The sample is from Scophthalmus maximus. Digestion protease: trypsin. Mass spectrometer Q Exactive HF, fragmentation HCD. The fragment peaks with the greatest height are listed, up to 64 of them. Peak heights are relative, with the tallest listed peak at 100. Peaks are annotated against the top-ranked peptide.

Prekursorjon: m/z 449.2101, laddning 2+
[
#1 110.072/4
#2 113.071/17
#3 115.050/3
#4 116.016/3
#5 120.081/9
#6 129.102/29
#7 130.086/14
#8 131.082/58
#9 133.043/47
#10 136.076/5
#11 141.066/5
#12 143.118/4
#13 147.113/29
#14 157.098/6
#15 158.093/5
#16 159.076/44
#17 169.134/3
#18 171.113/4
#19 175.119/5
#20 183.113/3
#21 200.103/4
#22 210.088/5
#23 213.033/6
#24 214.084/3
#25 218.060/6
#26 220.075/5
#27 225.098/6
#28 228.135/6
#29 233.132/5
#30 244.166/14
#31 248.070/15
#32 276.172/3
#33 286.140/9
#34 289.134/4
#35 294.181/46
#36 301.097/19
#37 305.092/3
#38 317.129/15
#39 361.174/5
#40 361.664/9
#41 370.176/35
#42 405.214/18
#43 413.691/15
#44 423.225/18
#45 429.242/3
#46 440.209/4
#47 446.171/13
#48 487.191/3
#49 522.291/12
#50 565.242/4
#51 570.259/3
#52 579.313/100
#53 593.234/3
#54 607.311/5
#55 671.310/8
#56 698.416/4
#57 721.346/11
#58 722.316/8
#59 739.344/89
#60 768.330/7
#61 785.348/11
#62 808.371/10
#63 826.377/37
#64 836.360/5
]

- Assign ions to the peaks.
  147.113 (y1+), 294.181 (y2+), 423.225 (y3+), 522.291 (y4+), 579.313 (y5+), 739.344 (y6+), 370.176 (y6++), 826.377 (y7+), 413.691 (y7++), 159.076 (b2+), 129.102 (y1-H2O+), 130.086 (y1-NH3+), 276.172 (y2-H2O+), 405.214 (y3-H2O+), 722.316 (y6-NH3+), 361.174 (y6-H2O++), 361.664 (y6-NH3++), 808.371 (y7-H2O+), 141.066 (b2-H2O+), 301.097 (b3-H2O+), 131.082 (a2+), 440.209 (prec-H2O++), 157.098 (int. GV), 218.060 (int. C(+57.02)G), 220.075 (int. SC(+57.02)-CO), 248.070 (int. SC(+57.02)), 286.140 (int. GVE), 305.092 (int. SC(+57.02)G), 317.129 (int. C(+57.02)GV), 446.171 (int. C(+57.02)GVE), 120.081 (imm. F), 133.043 (imm. C(cam))

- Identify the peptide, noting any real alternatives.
  ASC(+57.02)GVEFK [99%]

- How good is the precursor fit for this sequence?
  Taking 449.2104 as the calculated m/z, the error equals -0.6 ppm.

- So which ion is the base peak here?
  m/z 579.313 is due to y5+, that is, the last 5 residues (GVEFK), charge 1+.